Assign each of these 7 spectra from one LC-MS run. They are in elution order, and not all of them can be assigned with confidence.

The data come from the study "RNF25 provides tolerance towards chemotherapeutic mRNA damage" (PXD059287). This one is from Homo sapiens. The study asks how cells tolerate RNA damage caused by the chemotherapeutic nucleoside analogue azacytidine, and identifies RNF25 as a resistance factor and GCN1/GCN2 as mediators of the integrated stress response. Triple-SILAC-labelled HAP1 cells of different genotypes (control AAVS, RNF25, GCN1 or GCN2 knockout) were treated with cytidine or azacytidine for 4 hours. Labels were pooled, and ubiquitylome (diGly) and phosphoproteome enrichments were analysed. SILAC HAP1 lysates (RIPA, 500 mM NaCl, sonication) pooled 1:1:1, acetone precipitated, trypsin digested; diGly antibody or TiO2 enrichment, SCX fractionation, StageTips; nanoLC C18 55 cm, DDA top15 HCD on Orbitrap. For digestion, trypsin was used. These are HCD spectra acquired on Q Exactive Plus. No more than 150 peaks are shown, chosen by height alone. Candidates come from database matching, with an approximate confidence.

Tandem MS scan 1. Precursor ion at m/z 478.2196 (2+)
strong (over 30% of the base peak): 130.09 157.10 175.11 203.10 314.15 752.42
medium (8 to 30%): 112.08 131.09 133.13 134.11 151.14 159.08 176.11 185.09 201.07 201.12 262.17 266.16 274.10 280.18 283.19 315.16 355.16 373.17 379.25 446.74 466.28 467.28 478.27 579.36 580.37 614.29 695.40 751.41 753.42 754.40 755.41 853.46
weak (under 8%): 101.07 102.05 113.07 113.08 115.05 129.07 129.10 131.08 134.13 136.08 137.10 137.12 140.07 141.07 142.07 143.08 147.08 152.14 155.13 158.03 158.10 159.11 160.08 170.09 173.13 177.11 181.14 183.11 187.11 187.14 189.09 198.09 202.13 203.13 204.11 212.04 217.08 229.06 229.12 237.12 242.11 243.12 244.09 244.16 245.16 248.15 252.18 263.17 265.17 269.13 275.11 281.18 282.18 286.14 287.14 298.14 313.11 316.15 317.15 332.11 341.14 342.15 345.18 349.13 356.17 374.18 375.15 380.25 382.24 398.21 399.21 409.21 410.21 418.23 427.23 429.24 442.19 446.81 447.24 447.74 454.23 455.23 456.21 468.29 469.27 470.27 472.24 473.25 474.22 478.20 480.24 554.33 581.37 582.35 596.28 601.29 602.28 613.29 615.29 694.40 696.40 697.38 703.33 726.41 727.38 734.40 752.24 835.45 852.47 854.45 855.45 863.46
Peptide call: C[+125.0477]ISEDQK[+8.0142]
Reliability: 0.80
Peaks accounted for: 101.07 = imm. Q | 102.05 = imm. E | 137.12 = y1-H2O | 155.13 = y1 | 201.07 = a1 | 265.17 = y2-H2O | 266.16 = y2-NH3 | 283.19 = y2 | 314.15 = a2 | 315.16 = a2 13C | 398.21 = y3 | 399.21 = y3 13C | 596.28 = y5-H2O | 614.29 = y5 | 615.29 = y5 13C | 727.38 = y6

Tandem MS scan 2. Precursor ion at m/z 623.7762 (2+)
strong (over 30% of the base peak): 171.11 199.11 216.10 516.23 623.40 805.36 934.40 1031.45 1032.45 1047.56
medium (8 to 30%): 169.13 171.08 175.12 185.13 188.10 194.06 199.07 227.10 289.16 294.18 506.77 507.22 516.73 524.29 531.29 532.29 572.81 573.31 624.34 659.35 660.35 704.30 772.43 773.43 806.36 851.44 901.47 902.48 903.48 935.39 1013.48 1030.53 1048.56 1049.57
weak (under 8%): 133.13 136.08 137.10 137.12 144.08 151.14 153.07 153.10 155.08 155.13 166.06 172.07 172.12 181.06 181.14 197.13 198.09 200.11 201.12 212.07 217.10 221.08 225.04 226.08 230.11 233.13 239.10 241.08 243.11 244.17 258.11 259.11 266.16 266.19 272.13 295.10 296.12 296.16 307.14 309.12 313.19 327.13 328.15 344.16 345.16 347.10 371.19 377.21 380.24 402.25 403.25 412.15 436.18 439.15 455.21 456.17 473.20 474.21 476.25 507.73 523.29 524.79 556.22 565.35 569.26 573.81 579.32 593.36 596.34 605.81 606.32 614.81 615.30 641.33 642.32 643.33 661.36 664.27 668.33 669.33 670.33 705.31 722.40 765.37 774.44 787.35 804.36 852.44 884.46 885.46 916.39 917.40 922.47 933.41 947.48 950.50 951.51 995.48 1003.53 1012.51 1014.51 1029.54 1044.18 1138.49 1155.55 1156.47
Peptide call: TNPETC[+125.0477]YQR[+10.0083]
Reliability: 0.90
From protein: Thymidine kinase 2, mitochondrial (TK2, O00142)
Peaks accounted for: 136.08 = imm. Y | 185.13 = y1 | 188.10 = a2 | 198.09 = b2-H2O | 199.07 = b2-NH3 | 216.10 = b2 | 217.10 = b2 13C | 296.12 = b3-NH3 | 296.16 = y2-NH3 | 313.19 = y2 | 328.15 = int PET | 476.25 = y3 | 516.23 = y7^2 | 516.73 = y7^2 13C | 704.30 = y4 | 705.31 = y4 13C | 787.35 = y5-H2O | 805.36 = y5 | 806.36 = y5 13C | 916.39 = y6-H2O | 934.40 = y6 | 935.39 = y6 13C | 1031.45 = y7 | 1032.45 = y7 13C

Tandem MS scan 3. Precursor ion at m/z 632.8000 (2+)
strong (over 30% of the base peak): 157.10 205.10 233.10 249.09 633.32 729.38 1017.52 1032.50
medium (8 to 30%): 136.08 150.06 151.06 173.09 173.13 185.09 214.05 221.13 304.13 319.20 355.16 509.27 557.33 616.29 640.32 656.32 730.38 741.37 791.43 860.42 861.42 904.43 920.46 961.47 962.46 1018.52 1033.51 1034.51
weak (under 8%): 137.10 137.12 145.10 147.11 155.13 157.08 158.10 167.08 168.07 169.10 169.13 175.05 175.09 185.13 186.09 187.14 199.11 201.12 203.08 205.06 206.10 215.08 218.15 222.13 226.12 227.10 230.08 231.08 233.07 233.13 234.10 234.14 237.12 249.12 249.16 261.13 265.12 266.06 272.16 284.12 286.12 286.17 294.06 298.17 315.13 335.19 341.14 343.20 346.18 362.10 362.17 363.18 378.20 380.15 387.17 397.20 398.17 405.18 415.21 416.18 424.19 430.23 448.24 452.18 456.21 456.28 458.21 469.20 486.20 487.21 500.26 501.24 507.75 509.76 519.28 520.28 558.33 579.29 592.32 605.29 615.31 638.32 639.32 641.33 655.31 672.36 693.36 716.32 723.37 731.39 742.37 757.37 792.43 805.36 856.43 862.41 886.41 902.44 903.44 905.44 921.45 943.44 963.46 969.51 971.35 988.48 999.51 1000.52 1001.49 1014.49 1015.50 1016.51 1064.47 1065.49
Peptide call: TMATMGDTLASR(+10.01)
Reliability: 0.99
Intensity explained: 35% | From protein: Protein transport protein Sec16A (SEC16A, O15027)
Peaks accounted for: 185.13 = y1 | 205.10 = a2 | 206.10 = a2 13C | 215.08 = b2-H2O | 233.10 = b2 | 234.10 = b2 13C | 272.16 = y2 | 286.12 = b3-H2O | 304.13 = b3 | 343.20 = y3 | 387.17 = b4-H2O | 405.18 = b4 | 456.28 = y4 | 507.75 = y10-H2O^2 | 557.33 = y5 | 672.36 = y6 | 729.38 = y7 | 730.38 = y7 13C | 731.39 = y7 13C2 | 860.42 = y8 | 861.42 = y8 13C | 862.41 = y8 13C2 | 961.47 = y9 | 962.46 = y9 13C | 963.46 = y9 13C2 | 1014.49 = y10-H2O | 1015.50 = y10-H2O 13C | 1016.51 = y10-H2O 13C2 | 1032.50 = y10 | 1033.51 = y10 13C | 1034.51 = y10 13C2

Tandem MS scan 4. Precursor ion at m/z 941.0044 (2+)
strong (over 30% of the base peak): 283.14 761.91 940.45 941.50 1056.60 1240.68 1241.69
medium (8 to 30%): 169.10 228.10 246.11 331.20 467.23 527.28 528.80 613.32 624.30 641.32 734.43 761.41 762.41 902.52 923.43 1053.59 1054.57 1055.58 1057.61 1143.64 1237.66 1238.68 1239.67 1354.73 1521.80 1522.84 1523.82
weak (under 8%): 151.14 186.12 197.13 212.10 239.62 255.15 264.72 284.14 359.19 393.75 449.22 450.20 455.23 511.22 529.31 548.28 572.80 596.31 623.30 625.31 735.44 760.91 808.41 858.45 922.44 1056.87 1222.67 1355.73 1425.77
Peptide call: TSGLPANPSPGPAPQATSVK(+4.03)
Reliability: 0.99
Intensity explained: 68% | From protein: KAT8 regulatory NSL complex subunit 3 (KANSL3, Q9P2N6)
Peaks accounted for: 151.14 = y1 | 169.10 = int PA | 212.10 = int NP | 228.10 = b3-H2O | 246.11 = b3 | 283.14 = int PAN | 284.14 = int PAN 13C | 331.20 = a4 | 359.19 = b4 | 467.23 = int PANPS | 527.28 = b6 | 528.80 = y11^2 | 529.31 = y11^2 13C | 623.30 = b7-H2O | 624.30 = b7-NH3 | 641.32 = b7 | 734.43 = y7 | 735.44 = y7 13C | 761.91 = y16^2 | 762.41 = y16^2 13C | 902.52 = y9 | 1056.60 = y11 | 1057.61 = y11 13C | 1143.64 = y12 | 1222.67 = y13-H2O | 1240.68 = y13 | 1241.69 = y13 13C | 1354.73 = y14 | 1355.73 = y14 13C | 1425.77 = y15 | 1522.84 = y16

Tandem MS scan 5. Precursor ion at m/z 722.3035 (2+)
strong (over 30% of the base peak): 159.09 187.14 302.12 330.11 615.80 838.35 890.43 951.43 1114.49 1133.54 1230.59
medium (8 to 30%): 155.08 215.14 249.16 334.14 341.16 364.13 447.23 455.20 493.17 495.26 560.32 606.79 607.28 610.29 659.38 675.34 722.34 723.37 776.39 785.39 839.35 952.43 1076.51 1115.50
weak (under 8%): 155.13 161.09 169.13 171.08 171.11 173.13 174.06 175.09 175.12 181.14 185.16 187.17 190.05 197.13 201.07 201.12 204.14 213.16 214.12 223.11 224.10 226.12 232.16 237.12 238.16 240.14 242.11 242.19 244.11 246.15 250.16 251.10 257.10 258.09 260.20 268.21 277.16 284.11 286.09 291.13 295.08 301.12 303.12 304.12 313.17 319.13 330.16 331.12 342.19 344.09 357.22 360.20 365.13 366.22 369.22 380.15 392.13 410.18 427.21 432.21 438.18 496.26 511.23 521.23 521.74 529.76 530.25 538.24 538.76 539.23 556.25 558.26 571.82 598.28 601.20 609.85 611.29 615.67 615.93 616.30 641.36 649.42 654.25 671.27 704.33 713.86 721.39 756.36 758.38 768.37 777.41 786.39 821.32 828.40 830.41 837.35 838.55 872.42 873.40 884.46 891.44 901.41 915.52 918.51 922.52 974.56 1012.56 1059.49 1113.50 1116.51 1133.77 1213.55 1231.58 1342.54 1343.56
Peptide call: TC[+125.0477]YIC[+125.0477]DEQGR[+6.0201]
Reliability: 0.90
From protein: Protein AF-10 (MLLT10, P55197)
Peaks accounted for: 181.14 = y1 | 238.16 = y2 | 302.12 = a2 | 303.12 = a2 13C | 330.11 = b2 | 331.12 = b2 13C | 366.22 = y3 | 493.17 = b3 | 495.26 = y4 | 610.29 = y5 | 611.29 = y5 13C | 821.32 = y6-NH3 | 838.35 = y6 | 839.35 = y6 13C | 951.43 = y7 | 952.43 = y7 13C | 1114.49 = y8 | 1115.50 = y8 13C | 1116.51 = y8 13C2 | 1342.54 = y9

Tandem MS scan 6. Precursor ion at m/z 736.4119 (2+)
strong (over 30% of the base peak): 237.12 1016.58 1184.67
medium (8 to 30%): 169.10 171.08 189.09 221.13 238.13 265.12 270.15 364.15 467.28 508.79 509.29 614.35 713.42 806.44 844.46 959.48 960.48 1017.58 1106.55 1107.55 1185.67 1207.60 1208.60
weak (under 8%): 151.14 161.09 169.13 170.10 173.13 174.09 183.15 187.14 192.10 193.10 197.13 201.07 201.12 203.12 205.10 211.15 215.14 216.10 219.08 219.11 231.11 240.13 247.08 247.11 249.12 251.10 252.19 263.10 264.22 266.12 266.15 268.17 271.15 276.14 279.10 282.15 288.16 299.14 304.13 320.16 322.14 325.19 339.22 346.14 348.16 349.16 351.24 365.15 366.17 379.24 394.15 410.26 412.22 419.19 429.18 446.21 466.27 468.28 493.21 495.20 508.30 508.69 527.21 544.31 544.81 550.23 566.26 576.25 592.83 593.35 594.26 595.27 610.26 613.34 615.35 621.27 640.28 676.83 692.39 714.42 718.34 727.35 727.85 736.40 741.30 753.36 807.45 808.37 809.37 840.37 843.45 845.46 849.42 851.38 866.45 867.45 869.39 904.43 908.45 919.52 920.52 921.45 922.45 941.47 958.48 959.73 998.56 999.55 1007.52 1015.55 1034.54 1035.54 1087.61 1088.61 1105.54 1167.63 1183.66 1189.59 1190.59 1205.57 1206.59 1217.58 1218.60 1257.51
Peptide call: TSVPAPLNSC[+125.0477]LLK[+4.0251]
Reliability: 0.90
From protein: General transcription factor 3C polypeptide 4 (GTF3C4, Q9UKN8)
Peaks accounted for: 151.14 = y1 | 161.09 = a2 | 171.08 = b2-H2O | 189.09 = b2 | 264.22 = y2 | 266.15 = int PAP | 268.17 = int VPA | 270.15 = b3-H2O | 271.15 = b3-H2O 13C | 288.16 = b3 | 325.19 = int PLN | 379.24 = int PAPL | 412.22 = int PLNS | 429.18 = int SC[+125.0477]L | 508.79 = y8^2 | 509.29 = y8^2 13C | 544.31 = y9^2 | 544.81 = y9^2 13C | 592.83 = y10^2 | 640.28 = int PLNSC[+125.0477] | 692.39 = y5 | 753.36 = int PLNSC[+125.0477]L | 806.44 = y6 | 807.45 = y6 13C | 919.52 = y7 | 920.52 = y7 13C | 998.56 = y8-H2O | 999.55 = y8-NH3 | 1016.58 = y8 | 1017.58 = y8 13C | 1087.61 = y9 | 1088.61 = y9 13C | 1167.63 = y10-NH3 | 1184.67 = y10 | 1185.67 = y10 13C

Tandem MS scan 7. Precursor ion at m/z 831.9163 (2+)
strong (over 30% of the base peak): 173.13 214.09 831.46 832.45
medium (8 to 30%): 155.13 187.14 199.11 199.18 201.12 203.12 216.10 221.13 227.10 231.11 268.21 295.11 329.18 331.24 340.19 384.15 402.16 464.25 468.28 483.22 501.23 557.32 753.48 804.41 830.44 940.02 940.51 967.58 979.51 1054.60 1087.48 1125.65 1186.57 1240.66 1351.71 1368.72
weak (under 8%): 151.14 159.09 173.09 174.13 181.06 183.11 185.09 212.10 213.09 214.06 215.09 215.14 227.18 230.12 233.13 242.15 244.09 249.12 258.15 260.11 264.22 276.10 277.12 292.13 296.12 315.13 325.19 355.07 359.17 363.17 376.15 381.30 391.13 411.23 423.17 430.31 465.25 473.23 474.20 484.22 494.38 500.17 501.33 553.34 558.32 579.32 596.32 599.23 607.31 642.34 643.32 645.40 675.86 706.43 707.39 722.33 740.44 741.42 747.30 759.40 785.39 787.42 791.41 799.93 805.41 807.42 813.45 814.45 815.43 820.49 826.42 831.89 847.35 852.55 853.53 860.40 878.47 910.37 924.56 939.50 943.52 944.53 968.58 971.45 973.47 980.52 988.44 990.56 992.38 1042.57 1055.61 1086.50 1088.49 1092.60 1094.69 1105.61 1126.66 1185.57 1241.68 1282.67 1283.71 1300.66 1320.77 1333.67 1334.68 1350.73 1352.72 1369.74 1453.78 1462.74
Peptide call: FM(+15.99)QDASDVMQLLLK(+8.01)
Reliability: 0.99
Intensity explained: 20% | From protein: Importin-5 (IPO5, O00410)
Peaks accounted for: 155.13 = y1 | 231.11 = b2-CH4SO | 268.21 = y2 | 295.11 = b2 | 315.13 = int QDA | 359.17 = b3-CH4SO | 381.30 = y3 | 402.16 = int QDAS | 423.17 = b3 | 474.20 = b4-CH4SO | 494.38 = y4 | 675.86 = y12-H2O^2 | 747.30 = b7-CH4SO | 753.48 = y6 | 799.93 = parent-CH4SO^2 | 852.55 = y7 | 910.37 = b8 | 967.58 = y8 | 968.58 = y8 13C | 1054.60 = y9 | 1055.61 = y9 13C | 1125.65 = y10 | 1126.66 = y10 13C | 1240.66 = y11 | 1350.73 = y12-H2O | 1351.71 = y12-NH3 | 1352.72 = y12-NH3 13C | 1368.72 = y12